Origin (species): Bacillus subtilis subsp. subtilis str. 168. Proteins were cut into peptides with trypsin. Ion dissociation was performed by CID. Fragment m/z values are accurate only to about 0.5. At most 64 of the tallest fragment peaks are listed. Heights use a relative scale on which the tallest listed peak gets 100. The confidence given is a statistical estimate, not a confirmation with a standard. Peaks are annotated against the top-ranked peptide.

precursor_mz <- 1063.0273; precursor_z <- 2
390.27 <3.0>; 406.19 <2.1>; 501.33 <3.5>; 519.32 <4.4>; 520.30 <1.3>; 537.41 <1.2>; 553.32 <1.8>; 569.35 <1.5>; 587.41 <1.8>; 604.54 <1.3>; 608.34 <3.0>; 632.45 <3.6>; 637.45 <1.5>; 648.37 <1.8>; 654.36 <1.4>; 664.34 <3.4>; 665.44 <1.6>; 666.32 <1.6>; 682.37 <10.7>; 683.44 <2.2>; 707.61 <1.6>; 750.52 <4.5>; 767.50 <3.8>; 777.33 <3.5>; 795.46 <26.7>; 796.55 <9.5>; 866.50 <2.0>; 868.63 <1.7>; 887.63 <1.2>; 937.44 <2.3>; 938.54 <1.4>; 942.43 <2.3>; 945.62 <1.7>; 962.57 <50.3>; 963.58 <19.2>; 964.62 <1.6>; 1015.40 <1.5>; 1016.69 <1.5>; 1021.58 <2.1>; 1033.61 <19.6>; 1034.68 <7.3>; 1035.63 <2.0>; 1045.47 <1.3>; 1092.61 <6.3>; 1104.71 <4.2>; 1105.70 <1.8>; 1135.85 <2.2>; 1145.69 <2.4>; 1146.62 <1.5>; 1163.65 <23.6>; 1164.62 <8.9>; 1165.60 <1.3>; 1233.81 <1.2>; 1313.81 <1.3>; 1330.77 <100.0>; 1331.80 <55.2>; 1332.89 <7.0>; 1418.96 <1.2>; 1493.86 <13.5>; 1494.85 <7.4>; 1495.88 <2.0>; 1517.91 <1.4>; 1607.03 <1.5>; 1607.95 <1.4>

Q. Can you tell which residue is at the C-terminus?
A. It is lysine (K).

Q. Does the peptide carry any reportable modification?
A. Modifications to report: none.

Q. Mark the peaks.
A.
* 390.27 = b3
* 406.19 = y3-NH3
* 501.33 = b4-H2O
* 608.34 = y5
* 632.45 = b5
* 767.50 = a6
* 777.33 = b6-H2O
* 795.46 = b6
* 796.55 = b6 M+1
* 962.57 = y9
* 963.58 = y9 M+1
* 1021.58 = b8
* 1033.61 = y10
* 1034.68 = y10 M+1
* 1092.61 = b9
* 1104.71 = y11
* 1105.70 = y11 M+1
* 1145.69 = b10-H2O
* 1146.62 = b10-H2O M+1
* 1163.65 = b10
* 1164.62 = b10 M+1
* 1330.77 = y13
* 1331.80 = y13 M+1
* 1493.86 = y14
* 1494.85 = y14 M+1

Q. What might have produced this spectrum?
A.
1. IEFELYPEAAPGTVANFEK (99%)

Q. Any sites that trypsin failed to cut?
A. Count: 0.